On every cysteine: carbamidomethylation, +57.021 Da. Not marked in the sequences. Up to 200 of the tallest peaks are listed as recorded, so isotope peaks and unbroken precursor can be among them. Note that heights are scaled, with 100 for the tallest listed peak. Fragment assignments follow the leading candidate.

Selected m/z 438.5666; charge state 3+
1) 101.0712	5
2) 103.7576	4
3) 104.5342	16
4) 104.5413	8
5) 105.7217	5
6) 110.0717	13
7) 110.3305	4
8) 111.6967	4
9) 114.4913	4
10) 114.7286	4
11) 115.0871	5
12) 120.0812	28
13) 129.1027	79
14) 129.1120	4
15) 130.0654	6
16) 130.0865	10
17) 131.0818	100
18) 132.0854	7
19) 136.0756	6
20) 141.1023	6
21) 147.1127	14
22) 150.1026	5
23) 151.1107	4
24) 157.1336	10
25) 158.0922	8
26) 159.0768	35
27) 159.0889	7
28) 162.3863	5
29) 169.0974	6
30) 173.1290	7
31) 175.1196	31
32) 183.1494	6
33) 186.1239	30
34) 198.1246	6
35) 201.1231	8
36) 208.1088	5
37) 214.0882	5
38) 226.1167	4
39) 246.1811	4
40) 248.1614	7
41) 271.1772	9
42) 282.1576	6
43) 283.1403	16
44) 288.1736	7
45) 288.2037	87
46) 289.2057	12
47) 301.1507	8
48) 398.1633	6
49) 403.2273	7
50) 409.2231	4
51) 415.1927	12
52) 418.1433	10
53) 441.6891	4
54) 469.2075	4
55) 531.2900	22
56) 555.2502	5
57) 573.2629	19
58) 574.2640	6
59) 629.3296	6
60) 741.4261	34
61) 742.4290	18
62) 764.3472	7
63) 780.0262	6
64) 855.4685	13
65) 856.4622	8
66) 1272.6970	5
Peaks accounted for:
- y1, 175.1196
- y2, 288.2037
- y3, 403.2273
- y4, 531.2900
- y6, 741.4261
- y7, 855.4685
- b2, 159.0768
- b6, 573.2629
- y1-NH3, 158.0922
- y2-NH3, 271.1772
- b6-H2O, 555.2502
- a2, 131.0818
- internal GK, 186.1239
- internal DGK, 301.1507
- internal DGKN, 415.1927
- immonium Q, 101.0712
- immonium R, 129.1120
- a2 M+1, 132.0854
- y2 M+1, 289.2057
- b6 M+1, 574.2640
- y6 M+1, 742.4290
Candidate sequences:
  SADGKNPLQDLR [confident]
Modified residues: none; Molecular formula: C54H92N18O20; Calculated mass: 1312.6735 Da; Error: +3.4 ppm; Bonds covered: 7 of 11; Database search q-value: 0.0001; Protein's organism: Bordetella bronchiseptica; Residues the ladder does not order: S1-A2, D3-K5, P7-L8

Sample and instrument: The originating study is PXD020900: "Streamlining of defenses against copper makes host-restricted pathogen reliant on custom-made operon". The sample was taken from Bordetella bronchiseptica. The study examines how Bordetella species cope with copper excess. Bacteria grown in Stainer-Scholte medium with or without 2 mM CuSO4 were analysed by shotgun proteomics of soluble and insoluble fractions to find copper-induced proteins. Sample conditions: material: cells; medium: Stainer-Scholte medium. Proteolysis was carried out with trypsin. What were the spectra measured on? Q Exactive.